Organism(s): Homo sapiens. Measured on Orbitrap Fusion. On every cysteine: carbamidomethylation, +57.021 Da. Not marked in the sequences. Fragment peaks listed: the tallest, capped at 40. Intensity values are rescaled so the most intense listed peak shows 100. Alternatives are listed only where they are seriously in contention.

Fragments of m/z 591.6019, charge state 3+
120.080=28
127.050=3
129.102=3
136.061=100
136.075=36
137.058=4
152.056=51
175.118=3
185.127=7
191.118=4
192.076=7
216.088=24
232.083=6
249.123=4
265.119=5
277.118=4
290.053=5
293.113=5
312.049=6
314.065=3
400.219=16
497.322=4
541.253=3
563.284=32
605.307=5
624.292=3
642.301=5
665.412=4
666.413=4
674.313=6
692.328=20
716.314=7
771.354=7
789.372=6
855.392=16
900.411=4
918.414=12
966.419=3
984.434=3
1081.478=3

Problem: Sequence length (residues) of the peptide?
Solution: Peptide length = 14 residues.

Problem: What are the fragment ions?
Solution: 120.080 -> imm F | 136.075 -> imm Y | 185.127 -> y1 | 191.118 -> a2 | 249.123 -> internal TF | 265.119 -> internal EY-CO | 277.118 -> internal FE | 293.113 -> internal EY | 400.219 -> y3 | 541.253 -> b5 | 563.284 -> y4 | 624.292 -> b6-H2O | 642.301 -> b6 | 674.313 -> y5-H2O | 692.328 -> y5 | 771.354 -> b7-H2O | 789.372 -> b7 | 855.392 -> y6 | 900.411 -> b8-H2O | 918.414 -> b8 | 966.419 -> y7-H2O | 984.434 -> y7 | 1081.478 -> b9

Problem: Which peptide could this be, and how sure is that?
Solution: FAQHGTFEYEYSQR(+10.01)
Est. probability: 0.99

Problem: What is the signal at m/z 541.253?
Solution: Identity of m/z 541.253: b5 - the first 5 residues (FAQHG), charge 1+.

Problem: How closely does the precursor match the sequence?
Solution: Using the theoretical m/z of 591.6016, one obtains an error of +0.5 ppm.

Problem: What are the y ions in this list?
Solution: y1, y3, y4, y5, y6 and y7.

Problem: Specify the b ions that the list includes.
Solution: b5, b6, b7, b8 and b9.